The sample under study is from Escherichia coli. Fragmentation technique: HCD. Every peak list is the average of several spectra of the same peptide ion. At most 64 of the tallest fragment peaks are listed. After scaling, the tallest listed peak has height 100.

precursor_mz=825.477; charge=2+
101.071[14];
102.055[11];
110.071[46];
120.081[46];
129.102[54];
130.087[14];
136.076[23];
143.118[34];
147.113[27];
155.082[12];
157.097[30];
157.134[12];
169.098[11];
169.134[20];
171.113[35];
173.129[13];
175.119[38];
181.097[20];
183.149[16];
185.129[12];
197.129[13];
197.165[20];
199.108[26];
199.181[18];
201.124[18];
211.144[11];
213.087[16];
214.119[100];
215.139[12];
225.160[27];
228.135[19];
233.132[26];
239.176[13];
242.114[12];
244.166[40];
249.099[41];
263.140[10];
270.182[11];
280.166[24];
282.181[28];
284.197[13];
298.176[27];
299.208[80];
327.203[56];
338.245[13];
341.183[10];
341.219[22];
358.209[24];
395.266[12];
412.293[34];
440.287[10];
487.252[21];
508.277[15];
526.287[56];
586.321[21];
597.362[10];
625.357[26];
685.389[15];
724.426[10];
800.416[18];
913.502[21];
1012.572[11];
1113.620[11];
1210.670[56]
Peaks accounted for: 147.113: y_1 +K; 244.166: y_2 +P; 358.209: y_3 +N; 487.252: y_4 +E; 586.321: y_5 +V; 685.389: y_6 +V; 800.416: y_7 +D; 913.502: y_8 +L; 1012.572: y_9 +V; 1113.620: y_10 +T; 1210.670: y_11 +P; 157.097: b_2 +GV; 214.119: b_3 +G; 327.203: b_4 +L; 440.287: b_5 +L; 130.087: y_1-NH3; 341.183: y_3-NH3; 129.102: a_2; 299.208: a_4; 412.293: a_5; 270.182: internal-VGL; 280.166: internal-PTV-H2O; 284.197: internal-GLL; 298.176: internal-PTV; 526.287: internal-PTVLD; 625.357: internal-PTVLDV; 102.055: imm(E)
Match: GVGLLPTVLDVVENPK, 99%
Modifications: none | Elemental formula: C75H128N18O23 | Bond coverage: 14 of 15